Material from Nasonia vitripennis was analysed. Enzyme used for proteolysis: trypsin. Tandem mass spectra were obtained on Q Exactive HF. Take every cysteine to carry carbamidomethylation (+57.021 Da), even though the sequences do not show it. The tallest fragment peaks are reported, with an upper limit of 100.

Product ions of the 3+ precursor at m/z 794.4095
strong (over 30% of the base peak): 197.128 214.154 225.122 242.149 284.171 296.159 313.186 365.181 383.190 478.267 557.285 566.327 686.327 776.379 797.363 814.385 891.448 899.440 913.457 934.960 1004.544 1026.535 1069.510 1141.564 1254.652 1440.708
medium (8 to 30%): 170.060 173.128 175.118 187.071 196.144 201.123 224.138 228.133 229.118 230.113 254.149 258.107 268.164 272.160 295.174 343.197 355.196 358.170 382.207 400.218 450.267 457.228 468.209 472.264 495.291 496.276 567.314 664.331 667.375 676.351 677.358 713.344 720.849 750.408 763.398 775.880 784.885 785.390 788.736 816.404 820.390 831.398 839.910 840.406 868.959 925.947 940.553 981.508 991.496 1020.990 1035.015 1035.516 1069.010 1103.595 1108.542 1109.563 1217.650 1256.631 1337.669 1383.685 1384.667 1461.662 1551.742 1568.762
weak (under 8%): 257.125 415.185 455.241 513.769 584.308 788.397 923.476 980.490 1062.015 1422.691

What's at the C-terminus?
Lysine, symbol K.

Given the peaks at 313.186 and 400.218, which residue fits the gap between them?
Taking the difference yields 87.032, in agreement with serine (S), residue mass 87.032.

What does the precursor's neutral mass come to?
Result 2380.207 Da; calc: (m/z − 1.00728) × 3.

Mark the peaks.
284.171 y2+, 557.285 y4+, 686.327 y5+, 814.385 y6+, 913.457 y7+, 457.228 y7++, 1026.535 y8+, 513.769 y8++, 1141.564 y9+, 1254.652 y10+, 1383.685 y11+, 1440.708 y12+, 1568.762 y13+, 784.885 y13++, 899.440 y15++, 934.960 y16++, 991.496 y17++, 1035.015 y18++, 242.149 b2+, 313.186 b3+, 400.218 b4+, 797.363 y6-NH3+, 1422.691 y12-H2O+, 1551.742 y13-NH3+, 775.880 y13-H2O++, 776.379 y13-NH3++, 839.910 y14-H2O++, 840.406 y14-NH3++, 925.947 y16-H2O++, 1062.015 y19-NH3++, 224.138 b2-H2O+, 225.122 b2-NH3+, 295.174 b3-H2O+, 296.159 b3-NH3+, 382.207 b4-H2O+, 383.190 b4-NH3+, 495.291 b5-H2O+, 496.276 b5-NH3+, 566.327 b6-H2O+, 567.314 b6-NH3+, 667.375 b7-H2O+, 1109.563 b11-H2O+, 1337.669 b13-H2O+, 214.154 a2+, 788.397 precursor-H2O+++, 788.736 precursor-NH3+++, 173.128 internal SL-CO, 187.071 internal GE, 201.123 internal SL, 228.133 internal VQ, 229.118 internal LD, 230.113 internal TQ, 254.149 internal LAS-H2O, 257.125 internal QQ, 258.107 internal QE, 272.160 internal LAS, 343.197 internal ASLA, 358.170 internal TQQ, 785.390 y13++ 13C, 1035.516 y18++ 13C

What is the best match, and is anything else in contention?
QLASLATQQGELDLVQECLHK, secure, 99%

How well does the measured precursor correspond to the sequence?
+0.4 ppm, based on a calculated m/z of 794.4092.

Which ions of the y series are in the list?
y2, y4, y5, y6, y7, y8, y9, y10, y11, y12, y13, y15, y16, y17 and y18.

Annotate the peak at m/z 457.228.
m/z 457.228 corresponds to y7++, i.e. the last 7 residues (VQECLHK), charge 2+.